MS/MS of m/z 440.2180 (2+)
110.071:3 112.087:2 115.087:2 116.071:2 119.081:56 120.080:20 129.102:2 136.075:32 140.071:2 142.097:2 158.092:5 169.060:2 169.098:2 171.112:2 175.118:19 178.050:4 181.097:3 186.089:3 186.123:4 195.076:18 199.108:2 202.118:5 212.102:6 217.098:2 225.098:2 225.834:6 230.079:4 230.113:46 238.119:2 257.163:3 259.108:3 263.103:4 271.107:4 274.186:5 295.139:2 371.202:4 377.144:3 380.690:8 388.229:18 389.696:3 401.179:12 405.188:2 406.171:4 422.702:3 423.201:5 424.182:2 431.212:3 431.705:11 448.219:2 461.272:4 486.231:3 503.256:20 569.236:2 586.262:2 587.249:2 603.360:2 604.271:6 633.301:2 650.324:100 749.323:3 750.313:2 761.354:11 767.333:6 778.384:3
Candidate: TQFDNVR
Reliability: near certain
Theoretical neutral mass: 878.4246 Da; Mass error: -3.6 ppm; Protein's organism: Homo sapiens; Measured neutral mass: 878.421 Da
Marked peaks:
112.087: imm R-NH3
120.080: imm F
158.092: y1-NH3
175.118: y1
202.118: a2
212.102: b2-H2O
230.079: DN internal
230.113: b2
257.163: y2-NH3
263.103: FD internal
274.186: y2
371.202: y3-NH3
377.144: FDN internal
380.690: y6-H2O²⁺
388.229: y3
389.696: y6²⁺
431.212: parent-H2O²⁺
431.705: parent-NH3²⁺
486.231: y4-NH3
503.256: y4
633.301: y5-NH3
650.324: y5
761.354: y6-NH3
778.384: y6

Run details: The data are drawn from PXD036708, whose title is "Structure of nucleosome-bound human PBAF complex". Source organism: Homo sapiens. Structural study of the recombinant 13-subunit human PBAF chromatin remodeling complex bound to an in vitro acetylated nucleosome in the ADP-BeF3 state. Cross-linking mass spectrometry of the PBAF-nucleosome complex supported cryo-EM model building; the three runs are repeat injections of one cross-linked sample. Conditions of this sample: strain: Expi293F; material: purified recombinant PBAF complex bound to acetylated nucleosome; treatment: DSS cross-linking with ADP-BeF3. Proteolysis was carried out with trypsin. Setup: Q Exactive, HCD.